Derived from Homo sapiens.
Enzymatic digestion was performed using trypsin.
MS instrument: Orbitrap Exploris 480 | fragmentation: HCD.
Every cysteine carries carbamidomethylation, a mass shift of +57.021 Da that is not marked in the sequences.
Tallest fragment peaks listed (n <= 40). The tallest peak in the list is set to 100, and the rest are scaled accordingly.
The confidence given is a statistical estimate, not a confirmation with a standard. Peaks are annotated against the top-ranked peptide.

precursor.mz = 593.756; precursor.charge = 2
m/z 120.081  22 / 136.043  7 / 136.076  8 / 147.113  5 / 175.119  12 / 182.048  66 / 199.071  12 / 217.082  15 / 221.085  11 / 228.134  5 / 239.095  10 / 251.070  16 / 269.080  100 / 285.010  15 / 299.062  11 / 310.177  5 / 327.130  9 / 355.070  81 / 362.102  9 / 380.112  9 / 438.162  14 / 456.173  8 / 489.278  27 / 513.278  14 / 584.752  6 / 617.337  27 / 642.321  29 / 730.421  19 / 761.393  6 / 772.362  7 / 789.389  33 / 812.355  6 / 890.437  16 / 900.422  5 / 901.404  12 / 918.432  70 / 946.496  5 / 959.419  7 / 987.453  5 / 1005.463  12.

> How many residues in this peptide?
9 amino acid residues.

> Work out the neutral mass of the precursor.
1185.497 Da, the result of (m/z minus 1.00728) times 2.

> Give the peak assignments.
182.048 (y1) | 269.080 (y2) | 513.278 (b4) | 642.321 (b5) | 789.389 (b6) | 918.432 (b7) | 1005.463 (b8) | 251.070 (y2-H2O) | 380.112 (y3-H2O) | 772.362 (b6-NH3) | 900.422 (b7-H2O) | 901.404 (b7-NH3) | 987.453 (b8-H2O) | 761.393 (a6) | 890.437 (a7) | 584.752 (precursor-H2O(2+)) | 199.071 (int ES-H2O) | 217.082 (int ES) | 120.081 (imm(F))

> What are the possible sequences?
QRIDEFESM[Dioxidation] - 0.90

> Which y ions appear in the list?
y1 and y2.

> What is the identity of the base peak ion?
It is y2 at m/z 269.080: the last 2 residues (SM), charge 1+.

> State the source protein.
Ermin (ERMN, Q8TAM6), residues 273 to 281; number of other genes with the same peptide: 1.